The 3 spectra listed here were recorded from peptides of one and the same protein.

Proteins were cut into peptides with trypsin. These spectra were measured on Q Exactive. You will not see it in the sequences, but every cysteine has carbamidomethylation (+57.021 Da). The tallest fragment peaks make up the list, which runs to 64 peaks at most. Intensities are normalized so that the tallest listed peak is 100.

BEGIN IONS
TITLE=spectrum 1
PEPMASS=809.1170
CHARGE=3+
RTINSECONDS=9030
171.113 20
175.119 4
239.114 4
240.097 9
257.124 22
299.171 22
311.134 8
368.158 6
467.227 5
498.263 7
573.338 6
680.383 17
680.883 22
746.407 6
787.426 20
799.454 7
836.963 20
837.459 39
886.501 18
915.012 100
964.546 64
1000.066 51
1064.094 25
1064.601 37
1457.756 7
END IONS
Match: GIQQAVGVVVDTLESISRPITSR (prob. 99%)
Assignments:
171.113,b2
175.119,y1
257.124,int QQ
299.171,b3
498.263,b5
573.338,y5
680.383,y12(2+)
680.883,y12(2+) 13C
787.426,y14(2+)
836.963,y15(2+)
837.459,y15(2+) 13C
886.501,y16(2+)
915.012,y17(2+)
964.546,y18(2+)
1000.066,y19(2+)
1064.094,y20(2+)
1064.601,y20(2+) 13C
1457.756,y13-NH3

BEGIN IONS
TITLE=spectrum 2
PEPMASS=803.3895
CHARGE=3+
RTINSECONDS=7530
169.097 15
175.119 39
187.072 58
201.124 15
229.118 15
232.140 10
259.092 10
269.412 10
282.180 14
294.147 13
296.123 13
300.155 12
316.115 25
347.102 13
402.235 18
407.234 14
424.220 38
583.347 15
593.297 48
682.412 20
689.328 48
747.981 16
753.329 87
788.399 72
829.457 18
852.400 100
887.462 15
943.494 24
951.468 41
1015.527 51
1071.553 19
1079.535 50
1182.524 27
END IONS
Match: APLSTIVM[Oxidation]NAGEEGAVVCGELM[Oxidation]K (prob. 99%)
Assignments:
169.097,b2
187.072,int GE
201.124,int LS
259.092,int EE
282.180,b3
294.147,y2
300.155,int GEL
316.115,int GEE
347.102,int CGE
407.234,y3
583.347,b6
593.297,y5
682.412,b7
689.328,y6-CH4SO
753.329,y6
788.399,y7-CH4SO
829.457,b8
852.400,y7
887.462,y8-CH4SO
943.494,b9
951.468,y8
1015.527,y10-CH4SO
1071.553,b11
1079.535,y10

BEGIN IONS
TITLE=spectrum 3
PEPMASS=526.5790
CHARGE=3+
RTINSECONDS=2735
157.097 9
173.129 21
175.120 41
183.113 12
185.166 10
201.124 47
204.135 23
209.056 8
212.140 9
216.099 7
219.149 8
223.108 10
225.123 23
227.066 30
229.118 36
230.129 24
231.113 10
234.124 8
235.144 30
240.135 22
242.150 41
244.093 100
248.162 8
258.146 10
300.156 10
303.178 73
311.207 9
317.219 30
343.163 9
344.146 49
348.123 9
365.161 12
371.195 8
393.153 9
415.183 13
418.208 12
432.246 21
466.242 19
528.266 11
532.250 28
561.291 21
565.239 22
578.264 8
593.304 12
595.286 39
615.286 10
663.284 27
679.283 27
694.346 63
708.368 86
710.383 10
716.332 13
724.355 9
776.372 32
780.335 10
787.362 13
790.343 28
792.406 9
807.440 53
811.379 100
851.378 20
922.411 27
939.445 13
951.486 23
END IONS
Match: LDDIAAQATNM[Oxidation]DQR (prob. 99%)
Assignments:
175.120,y1
201.124,a2
229.118,b2
300.156,int DIA
303.178,y2
344.146,b3
371.195,int DIAA
415.183,int DDIA
418.208,y3
528.266,b5
565.239,y4
615.286,y5-CH4SO
679.283,y5
716.332,y6-CH4SO
780.335,y6
851.378,y7

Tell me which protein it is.
Mitochondrial chaperonin (HSP60, B5YLQ5, Thalassiosira pseudonana).

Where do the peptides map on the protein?
GIQQAVGVVVDTLESISRPITSR (120-142), LDDIAAQATNMDQR (427-440), APLSTIVMNAGEEGAVVCGELMK (452-474).

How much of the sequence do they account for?
Coverage 11% (60/557 residues).